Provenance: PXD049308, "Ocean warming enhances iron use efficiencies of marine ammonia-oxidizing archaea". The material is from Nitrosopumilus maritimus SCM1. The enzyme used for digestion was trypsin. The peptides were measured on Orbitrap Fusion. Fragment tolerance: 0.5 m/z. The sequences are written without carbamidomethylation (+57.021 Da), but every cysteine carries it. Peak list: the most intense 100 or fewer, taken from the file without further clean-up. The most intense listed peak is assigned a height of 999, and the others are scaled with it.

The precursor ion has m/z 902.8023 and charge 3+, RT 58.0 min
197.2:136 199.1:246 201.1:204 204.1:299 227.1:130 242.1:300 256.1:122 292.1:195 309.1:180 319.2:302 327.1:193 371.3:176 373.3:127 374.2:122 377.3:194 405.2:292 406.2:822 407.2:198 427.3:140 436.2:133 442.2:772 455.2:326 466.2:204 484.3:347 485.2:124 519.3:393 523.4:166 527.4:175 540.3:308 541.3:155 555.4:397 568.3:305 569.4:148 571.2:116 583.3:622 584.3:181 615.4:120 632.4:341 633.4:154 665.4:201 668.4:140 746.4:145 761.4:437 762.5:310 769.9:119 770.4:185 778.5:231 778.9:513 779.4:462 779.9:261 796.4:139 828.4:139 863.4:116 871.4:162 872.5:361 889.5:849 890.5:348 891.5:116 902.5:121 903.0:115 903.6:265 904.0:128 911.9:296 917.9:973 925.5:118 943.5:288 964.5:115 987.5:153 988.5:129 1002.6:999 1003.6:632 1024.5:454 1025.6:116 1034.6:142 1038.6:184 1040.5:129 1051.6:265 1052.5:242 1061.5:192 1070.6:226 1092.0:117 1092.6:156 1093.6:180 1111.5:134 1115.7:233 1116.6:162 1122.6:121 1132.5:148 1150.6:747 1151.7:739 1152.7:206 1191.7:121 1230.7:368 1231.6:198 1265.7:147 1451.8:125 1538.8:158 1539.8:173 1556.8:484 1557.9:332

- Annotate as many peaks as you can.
  * 204.1 = y2
* 319.2 = y3
* 406.2 = y4
* 519.3 = y5
* 632.4 = y6
* 761.4 = y7
* 889.5 = y8
* 1002.6 = y9
* 1115.7 = y10
* 1230.7 = y11
* 1556.8 = y14
* 778.9 = y14 2+
* 828.4 = y15 2+
* 242.1 = b3
* 405.2 = b4
* 568.3 = b5
* 665.4 = b6
* 778.5 = b7
* 1051.6 = b10
* 1150.6 = b11
* 796.4 = b15 2+
* 872.5 = y8-NH3
* 1539.8 = y14-NH3
* 377.3 = a4
* 1122.6 = a11
* 615.4 = y6-NH3 or b12-H2O 2+
* 407.2 = y4 isotope
* 569.4 = b5 isotope
* 633.4 = y6 isotope
* 890.5 = y8 isotope
* 1003.6 = y9 isotope
* 1116.6 = y10 isotope
* 1231.6 = y11 isotope
* 1557.9 = y14 isotope

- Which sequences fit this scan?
  IGAYYPIGSEVPTQDIIQELLSDGK
Chance of being right: 99%

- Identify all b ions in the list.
  b3, b4, b5, b6, b7, b10, b11 and b15.